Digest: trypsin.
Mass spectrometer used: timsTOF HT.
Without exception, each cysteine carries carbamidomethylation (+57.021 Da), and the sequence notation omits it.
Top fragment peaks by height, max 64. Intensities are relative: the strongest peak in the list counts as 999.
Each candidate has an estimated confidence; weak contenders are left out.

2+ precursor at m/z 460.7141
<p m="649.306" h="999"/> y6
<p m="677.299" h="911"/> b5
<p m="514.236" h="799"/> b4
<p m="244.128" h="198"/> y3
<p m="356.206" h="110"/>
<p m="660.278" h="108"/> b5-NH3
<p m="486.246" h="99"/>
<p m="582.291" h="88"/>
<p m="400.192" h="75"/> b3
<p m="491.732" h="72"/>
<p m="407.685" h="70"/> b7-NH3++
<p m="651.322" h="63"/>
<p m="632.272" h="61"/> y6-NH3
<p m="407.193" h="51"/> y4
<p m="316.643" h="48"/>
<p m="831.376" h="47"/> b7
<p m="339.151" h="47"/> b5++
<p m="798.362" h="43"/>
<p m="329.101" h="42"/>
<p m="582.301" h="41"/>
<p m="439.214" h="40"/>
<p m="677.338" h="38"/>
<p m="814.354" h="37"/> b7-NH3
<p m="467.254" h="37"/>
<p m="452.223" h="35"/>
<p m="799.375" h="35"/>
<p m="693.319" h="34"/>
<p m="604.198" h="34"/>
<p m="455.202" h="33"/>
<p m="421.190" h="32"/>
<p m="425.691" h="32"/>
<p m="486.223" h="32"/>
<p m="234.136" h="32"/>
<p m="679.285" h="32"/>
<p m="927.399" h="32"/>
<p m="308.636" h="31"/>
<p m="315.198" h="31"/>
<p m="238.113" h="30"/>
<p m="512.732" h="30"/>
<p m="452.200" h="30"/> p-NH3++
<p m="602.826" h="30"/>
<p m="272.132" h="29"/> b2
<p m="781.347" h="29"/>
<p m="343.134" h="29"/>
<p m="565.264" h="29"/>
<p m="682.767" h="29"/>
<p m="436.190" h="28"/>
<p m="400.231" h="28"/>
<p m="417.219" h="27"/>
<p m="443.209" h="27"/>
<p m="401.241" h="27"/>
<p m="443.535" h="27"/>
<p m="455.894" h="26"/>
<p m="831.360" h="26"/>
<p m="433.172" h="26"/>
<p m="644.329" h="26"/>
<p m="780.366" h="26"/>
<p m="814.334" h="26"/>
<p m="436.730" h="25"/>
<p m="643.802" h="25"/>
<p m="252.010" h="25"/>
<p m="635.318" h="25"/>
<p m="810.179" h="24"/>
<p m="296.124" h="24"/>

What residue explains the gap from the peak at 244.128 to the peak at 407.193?
With a residue mass of 163.063, tyrosine (Y) matches the gap of 163.065.

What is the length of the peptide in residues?
Number of residues: 8.

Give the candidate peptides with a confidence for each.
RDQNYPGA (95%)

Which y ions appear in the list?
y3, y4 and y6.

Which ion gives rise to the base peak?
The m/z 649.306 peak is y6, meaning the last 6 residues (QNYPGA), charge 1+.

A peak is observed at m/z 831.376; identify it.
m/z 831.376 is labelled b7, which refers to the first 7 residues (RDQNYPG), charge 1+.